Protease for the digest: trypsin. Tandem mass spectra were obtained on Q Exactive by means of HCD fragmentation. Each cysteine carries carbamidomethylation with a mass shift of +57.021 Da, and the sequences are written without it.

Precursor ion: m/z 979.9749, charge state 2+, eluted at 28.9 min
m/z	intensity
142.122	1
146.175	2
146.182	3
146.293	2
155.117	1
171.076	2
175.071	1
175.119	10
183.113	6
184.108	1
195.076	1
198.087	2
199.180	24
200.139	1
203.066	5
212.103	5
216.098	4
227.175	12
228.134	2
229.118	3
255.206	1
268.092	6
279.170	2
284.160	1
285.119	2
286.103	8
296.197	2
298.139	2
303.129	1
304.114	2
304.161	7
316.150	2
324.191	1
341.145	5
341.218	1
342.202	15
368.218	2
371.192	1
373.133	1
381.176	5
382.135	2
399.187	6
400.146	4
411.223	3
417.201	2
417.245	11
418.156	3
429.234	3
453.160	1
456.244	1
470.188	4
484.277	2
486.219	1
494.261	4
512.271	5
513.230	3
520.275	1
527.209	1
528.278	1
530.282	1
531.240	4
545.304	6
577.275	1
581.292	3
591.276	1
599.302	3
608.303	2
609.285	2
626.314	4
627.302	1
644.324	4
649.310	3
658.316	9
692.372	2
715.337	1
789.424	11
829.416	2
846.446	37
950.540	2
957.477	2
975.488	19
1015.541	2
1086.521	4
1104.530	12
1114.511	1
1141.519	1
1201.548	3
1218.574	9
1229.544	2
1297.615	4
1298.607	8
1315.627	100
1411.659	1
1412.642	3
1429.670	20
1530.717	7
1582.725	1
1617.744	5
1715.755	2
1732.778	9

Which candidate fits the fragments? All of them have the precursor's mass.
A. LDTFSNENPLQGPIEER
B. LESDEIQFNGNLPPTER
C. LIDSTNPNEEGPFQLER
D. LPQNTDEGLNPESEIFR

Choose C, LIDSTNPNEEGPFQLER. A count of matched b and y ions gives 3 for A, 2 for B, 22 for C and 2 for D.

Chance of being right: 99%
Fragment matches: 175.071 [int. DS-CO] | 175.119 [y1] | 184.108 [int. NP-CO] | 198.087 [int. TN-H2O] | 199.180 [a2] | 203.066 [int. DS] | 212.103 [int. NP] | 216.098 [int. TN] | 227.175 [b2] | 229.118 [int. ID] | 285.119 [int. STN-H2O] | 286.103 [int. DST-H2O] | 298.139 [int. IDS-H2O] | 303.129 [int. STN] | 304.114 [int. DST] | 304.161 [y2] | 316.150 [int. IDS] | 324.191 [b3-H2O] | 341.145 [int. PNE] | 342.202 [b3] | 371.192 [int. QLE] | 373.133 [int. NEE] | 411.223 [b4-H2O] | 417.245 [y3] | 418.156 [int. DSTN] | 429.234 [b4] | 470.188 [int. PNEE] | 512.271 [b5-H2O] | 527.209 [int. PNEEG] | 528.278 [y4-NH3] | 530.282 [b5] | 545.304 [y4] | 626.314 [b6-H2O] | 627.302 [b6-NH3] | 644.324 [b6] | 649.310 [y11-H2O^2+] | 658.316 [y11^2+] | 692.372 [y5] | 715.337 [y12^2+] | 789.424 [y6] | 829.416 [y7-NH3] | 846.446 [y7] | 957.477 [y8-H2O] | 975.488 [y8] | 1086.521 [y9-H2O] | 1104.530 [y9] | 1201.548 [y10-NH3] | 1218.574 [y10] | 1297.615 [y11-H2O] | 1298.607 [y11-NH3] | 1315.627 [y11] | 1411.659 [y12-H2O] | 1412.642 [y12-NH3] | 1429.670 [y12] | 1530.717 [y13] | 1617.744 [y14] | 1715.755 [y15-NH3] | 1732.778 [y15]